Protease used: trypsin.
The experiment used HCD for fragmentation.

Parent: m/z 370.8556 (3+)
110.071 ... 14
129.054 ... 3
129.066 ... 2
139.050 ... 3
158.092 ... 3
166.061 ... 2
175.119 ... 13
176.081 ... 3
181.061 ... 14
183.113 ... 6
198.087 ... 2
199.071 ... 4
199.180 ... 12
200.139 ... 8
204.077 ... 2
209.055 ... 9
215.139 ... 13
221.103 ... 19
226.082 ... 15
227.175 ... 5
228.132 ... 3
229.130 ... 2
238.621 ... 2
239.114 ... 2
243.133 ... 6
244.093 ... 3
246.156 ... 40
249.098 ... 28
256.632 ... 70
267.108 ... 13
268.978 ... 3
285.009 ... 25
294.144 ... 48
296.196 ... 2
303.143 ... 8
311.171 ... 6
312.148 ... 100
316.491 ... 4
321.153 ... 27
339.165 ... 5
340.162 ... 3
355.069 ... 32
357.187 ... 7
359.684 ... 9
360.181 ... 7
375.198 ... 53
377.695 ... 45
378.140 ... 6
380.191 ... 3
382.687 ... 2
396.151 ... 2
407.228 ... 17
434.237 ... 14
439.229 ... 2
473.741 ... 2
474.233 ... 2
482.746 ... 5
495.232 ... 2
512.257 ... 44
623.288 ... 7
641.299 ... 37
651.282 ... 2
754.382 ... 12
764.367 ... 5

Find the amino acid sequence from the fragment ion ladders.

A precursor at m/z 370.8556 with charge 3+ means a neutral mass of 1109.545 Da.

y series, read from the C-terminus, starting from water plus a proton (19.018):
y1 175.119: +156.101 = R
y2 246.156: +71.037 = A
y3 375.198: +129.042 = E
y4 512.257: +137.059 = H
y5 641.299: +129.042 = E
y6 754.382: +113.083 = L/I
Interval from the last y ion to the full peptide (MH+): 356.17 = an unread stretch

What the steps support is [gap 356.17]LEHEAR; they leave the rest open. Each L may be isoleucine.

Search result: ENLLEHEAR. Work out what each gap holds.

356.17 = ENL (calculated 356.170)
The whole peptide comes to 1109.547 Da, against 1109.545 measured.

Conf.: secure
Annotated peaks: 110.071 [imm. H] | 158.092 [y1-NH3] | 175.119 [y1] | 199.180 [internal LL-CO] | 200.139 [internal NL-CO] | 215.139 [internal LE-CO] | 226.082 [b2-H2O] | 227.175 [internal LL] | 228.132 [internal NL] | 229.130 [y2-NH3] | 239.114 [internal EH-CO] | 243.133 [internal LE] | 244.093 [b2] | 246.156 [y2] | 249.098 [internal EH-H2O] | 256.632 [y4^2] | 267.108 [internal EH] | 312.148 [y5-H2O^2] | 321.153 [y5^2] | 339.165 [b3-H2O] | 357.187 [y3-H2O] | 375.198 [y3] | 377.695 [y6^2] | 378.140 [internal EHE-H2O] | 380.191 [internal LEH] | 396.151 [internal EHE] | 434.237 [y7^2] | 482.746 [y8-NH3^2] | 495.232 [y4-NH3] | 512.257 [y4] | 623.288 [y5-H2O] | 641.299 [y5] | 754.382 [y6]